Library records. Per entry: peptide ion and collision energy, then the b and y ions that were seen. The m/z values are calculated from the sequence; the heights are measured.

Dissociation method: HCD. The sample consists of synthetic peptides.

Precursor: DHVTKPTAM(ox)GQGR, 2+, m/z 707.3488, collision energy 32
[253.093, 100] = b2 | [352.162, 69] = b3 | [453.209, 19] = b4 |
[581.304, 8] = b5 | [581.306, 8] = y11^2+ | [649.835, 14] = y12^2+ |
[833.393, 73] = y8 | [961.488, 11] = y9 | [1062.536, 37] = y10 |
[1161.604, 12] = y11

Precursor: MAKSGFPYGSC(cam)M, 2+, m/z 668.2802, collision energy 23
[150.058, 8] = y1 | [203.085, 10] = b2 | [310.089, 46] = y2 |
[331.180, 6] = b3 | [360.181, 1] = b7^2+ | [397.121, 9] = y3 |
[418.212, 5] = b4 | [441.713, 1] = b8^2+ | [454.142, 11] = y4 |
[470.223, 4] = b9^2+ | [475.233, 6] = b5 | [513.739, 4] = b10^2+ |
[567.241, 2] = y10^2+ | [593.755, 7] = b11^2+ | [602.760, 4] = y11^2+ |
[617.206, 9] = y5 | [622.302, 72] = b6 | [714.259, 100] = y6 |
[719.354, 6] = b7 | [861.327, 7] = y7 | [882.418, 21] = b8 |
[918.348, 3] = y8 | [939.439, 13] = b9 | [1005.380, 8] = y9 |
[1026.471, 24] = b10 | [1133.475, 17] = y10 | [1186.502, 7] = b11 |
[1204.513, 8] = y11

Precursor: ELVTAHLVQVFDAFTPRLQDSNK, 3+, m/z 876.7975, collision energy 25
[147.113, 24] = y1 | [348.188, 60] = y3 | [443.250, 19] = b4 |
[545.816, 17] = b10^2+ | [638.836, 66] = y11^2+ | [651.346, 25] = b6 |
[764.430, 47] = b7 | [863.499, 32] = b8 | [883.447, 26] = y15^2+ |
[932.981, 81] = y16^2+ | [957.511, 27] = y8 | [989.523, 55] = y17^2+ |
[1058.053, 75] = y18^2+ | [1058.559, 100] = y9 | [1093.571, 86] = y19^2+ |
[1184.618, 22] = b21^2+

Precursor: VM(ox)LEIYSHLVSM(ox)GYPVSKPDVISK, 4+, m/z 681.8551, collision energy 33
[147.113, 36] = y1 | [234.145, 38] = y2 | [247.111, 79] = b2 |
[347.229, 6] = y3 | [360.195, 15] = b3 | [437.256, 10] = y8^2+ |
[446.297, 12] = y4 | [489.238, 15] = b4 | [495.242, 17] = b8^2+ |
[535.316, 77] = y10^2+ | [551.784, 8] = b9^2+ | [602.322, 6] = b5 |
[645.359, 6] = y12^2+ | [658.377, 70] = y6 | [708.366, 9] = y19^3+ |
[746.061, 11] = y20^3+ | [746.862, 10] = b13^2+ | [762.392, 19] = y14^2+ |
[786.472, 9] = y7 | [826.770, 23] = y22^3+ | [868.469, 18] = y16^2+ |
[873.504, 52] = y8 | [936.998, 13] = y17^2+ | [972.572, 13] = y9 |
[1069.625, 100] = y10

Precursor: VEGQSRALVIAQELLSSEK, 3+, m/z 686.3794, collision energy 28
[147.113, 8] = y1 | [229.118, 25] = b2 | [276.155, 2] = y2 |
[286.140, 2] = b3 | [363.187, 16] = y3 | [364.688, 6] = b7^2+ |
[421.230, 28] = b8^2+ | [450.219, 39] = y4 | [467.248, 8] = y8^2+ |
[470.764, 41] = b9^2+ | [502.767, 6] = y9^2+ | [527.306, 20] = b10^2+ |
[559.309, 7] = y10^2+ | [562.825, 10] = b11^2+ | [563.304, 32] = y5 |
[626.854, 8] = b12^2+ | [657.331, 2] = b6 | [676.388, 41] = y6 |
[691.375, 22] = b13^2+ | [728.369, 12] = b7 | [747.917, 2] = b14^2+ |
[805.430, 53] = y7 | [822.470, 10] = y15^2+ | [841.453, 51] = b8 |
[886.499, 5] = y16^2+ | [915.010, 81] = y17^2+ | [933.489, 60] = y8 |
[940.521, 100] = b9 | [979.531, 23] = y18^2+ | [1004.526, 72] = y9 |
[1053.605, 36] = b10 | [1117.610, 27] = y10 | [1124.642, 18] = b11 |
[1216.678, 8] = y11

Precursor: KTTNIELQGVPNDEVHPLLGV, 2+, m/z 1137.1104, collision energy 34
[288.192, 23] = y3 | [498.329, 93] = y5 | [558.325, 46] = b5 |
[635.388, 49] = y6 | [687.367, 19] = b6 | [800.451, 33] = b7 |
[888.450, 26] = b16^2+ | [928.510, 30] = b8 | [985.531, 26] = b9 |
[993.518, 16] = b18^2+ | [1084.600, 79] = b10 | [1092.568, 21] = y10 |
[1189.621, 100] = y11 | [1345.711, 16] = y13

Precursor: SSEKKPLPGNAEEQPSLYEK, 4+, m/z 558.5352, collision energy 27
[147.113, 4] = y1 | [175.071, 4] = b2 | [220.113, 1] = y3^2+ |
[276.155, 5] = y2 | [276.655, 1] = y4^2+ | [304.114, 2] = b3 |
[346.857, 1] = b10^3+ | [368.697, 62] = y6^2+ | [370.536, 1] = b11^3+ |
[385.724, 2] = b7^2+ | [413.551, 3] = b12^3+ | [432.209, 2] = b4 |
[432.727, 1] = y7^2+ | [434.250, 1] = b8^2+ | [439.219, 14] = y3 |
[456.565, 4] = b13^3+ | [462.761, 1] = b9^2+ | [499.251, 1] = b14^3+ |
[519.783, 11] = b10^2+ | [552.303, 12] = y4 | [555.301, 36] = b11^2+ |
[560.304, 2] = b5 | [560.613, 1] = b16^3+ | [619.822, 67] = b12^2+ |
[639.335, 16] = y5 | [684.344, 70] = b13^2+ | [686.357, 1] = y18^3+ |
[731.346, 2] = y13^2+ | [736.388, 100] = y6 | [748.373, 28] = b14^2+ |
[770.441, 6] = b7 | [840.415, 1] = b16^2+ | [864.446, 2] = y7 |
[896.957, 1] = b17^2+ | [993.489, 1] = y8 | [1109.595, 1] = b11

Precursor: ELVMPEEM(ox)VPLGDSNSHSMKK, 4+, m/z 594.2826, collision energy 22
[147.113, 1] = y1 | [243.134, 4] = b2 | [342.202, 6] = b3 |
[434.215, 29] = y12^3+ | [459.727, 1] = y8^2+ | [467.238, 2] = y13^3+ |
[473.243, 6] = b4 | [493.280, 1] = y4 | [516.250, 1] = y14^3+ |
[517.240, 1] = y9^2+ | [545.751, 5] = y10^2+ | [559.264, 2] = y15^3+ |
[570.296, 1] = b5 | [634.629, 64] = y17^3+ | [650.819, 100] = y12^2+ |
[678.309, 14] = y18^3+ | [699.338, 2] = b6 | [700.354, 9] = y13^2+ |
[711.332, 1] = y19^3+ | [773.871, 5] = y14^2+ | [828.381, 2] = b7 |
[838.393, 2] = y15^2+ | [902.914, 1] = y16^2+ | [918.446, 1] = y8 |
[951.440, 4] = y17^2+ | [975.416, 12] = b8 | [1074.485, 5] = b9 |
[1090.495, 1] = y10 | [1203.579, 1] = y11

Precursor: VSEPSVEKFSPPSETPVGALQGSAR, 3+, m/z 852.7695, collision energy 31
[175.119, 30] = y1 | [187.108, 11] = b2 | [246.156, 3] = y2 |
[316.150, 4] = b3 | [333.188, 3] = y3 | [390.210, 14] = y4 |
[413.203, 12] = b4 | [478.270, 47] = y10^2+ | [500.235, 3] = b5 |
[518.268, 20] = y5 | [528.793, 10] = y11^2+ | [599.304, 3] = b6 |
[631.352, 17] = y6 | [685.357, 4] = y14^2+ | [702.389, 16] = y7 |
[728.346, 4] = b7 | [733.884, 43] = y15^2+ | [759.411, 72] = y8 |
[858.479, 22] = y9 | [955.532, 100] = y10 | [1003.509, 8] = b9 |
[1056.580, 13] = y11 | [1090.542, 17] = b10 | [1112.560, 5] = b22^2+ |
[1121.079, 11] = y22^2+ | [1185.600, 8] = y23^2+ | [1185.622, 8] = y12 |
[1272.654, 4] = y13 | [1369.707, 8] = y14 | [1466.760, 11] = y15 |
[1553.792, 3] = y16 | [1601.769, 3] = b15

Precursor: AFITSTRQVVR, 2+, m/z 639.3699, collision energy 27
[175.119, 100] = y1 | [219.113, 51] = b2 | [274.187, 8] = y2 |
[329.211, 3] = y5^2+ | [332.197, 18] = b3 | [373.256, 4] = y3 |
[423.251, 3] = y7^2+ | [433.245, 14] = b4 | [473.775, 9] = y8^2+ |
[501.314, 10] = y4 | [502.780, 3] = b9^2+ | [530.317, 12] = y9^2+ |
[552.314, 3] = b10^2+ | [603.851, 4] = y10^2+ | [777.425, 9] = b7 |
[845.495, 3] = y7 | [905.484, 8] = b8 | [1004.552, 19] = b9 |
[1103.621, 80] = b10